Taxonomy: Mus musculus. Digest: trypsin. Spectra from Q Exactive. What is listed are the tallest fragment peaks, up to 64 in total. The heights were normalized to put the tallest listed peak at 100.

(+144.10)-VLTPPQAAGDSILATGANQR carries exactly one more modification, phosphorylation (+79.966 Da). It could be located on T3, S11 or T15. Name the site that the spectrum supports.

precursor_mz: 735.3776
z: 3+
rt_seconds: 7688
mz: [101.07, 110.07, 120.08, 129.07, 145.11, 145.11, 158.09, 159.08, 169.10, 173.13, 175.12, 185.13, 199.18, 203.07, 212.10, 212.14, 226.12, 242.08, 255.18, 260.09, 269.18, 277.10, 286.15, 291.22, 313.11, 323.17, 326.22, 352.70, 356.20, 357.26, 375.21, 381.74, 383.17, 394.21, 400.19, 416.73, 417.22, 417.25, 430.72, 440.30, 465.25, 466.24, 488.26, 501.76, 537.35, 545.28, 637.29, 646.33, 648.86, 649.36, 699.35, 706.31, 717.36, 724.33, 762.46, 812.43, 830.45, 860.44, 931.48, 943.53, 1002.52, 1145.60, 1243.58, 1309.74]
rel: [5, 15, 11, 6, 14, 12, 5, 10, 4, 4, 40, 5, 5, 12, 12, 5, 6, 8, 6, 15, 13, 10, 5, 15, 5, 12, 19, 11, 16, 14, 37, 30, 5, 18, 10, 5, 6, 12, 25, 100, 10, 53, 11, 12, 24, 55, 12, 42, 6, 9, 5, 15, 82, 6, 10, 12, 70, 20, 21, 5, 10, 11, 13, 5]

The modification is assigned to T3: (+144.10)-VLT(+79.97)PPQAAGDSILATGANQR. With the modification on T3 there is a fit to b(6) at 860.44, b(7) at 931.48 and y(11) at 1145.60; with it on S11 there is not. The modification must be on T3, not on T15, to fit y(6) at 646.33, y(7) at 717.36 and y(8) at 830.45.

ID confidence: 0.99
Peak identities:
440.30 b(3)-H3PO4
717.36 y(7)
830.45 y(8)
545.28 y(5)
646.33 y(6)
175.12 y(1)
537.35 b(4)-H3PO4
931.48 b(7)
860.44 b(6)
394.21 PPQA internal
260.09 GDS internal
145.11 intact tag
357.26 b(2)
1243.58 b(11)-H2O
323.17 PPQ internal
203.07 DS internal
812.43 y(8)-H2O
1145.60 y(11)
488.26 y(4)
465.25 PPQAA internal
159.08 TG internal
1002.52 b(8)
400.19 y(3)-NH3
762.46 b(6)-H3PO4
242.08 GDS-H2O internal
417.22 y(3)
226.12 PQ internal
129.07 AG internal
286.15 y(2)-NH3
943.53 y(9)
101.07 immonium Q
699.35 y(7)-H2O
185.13 LA internal
158.09 y(1)-NH3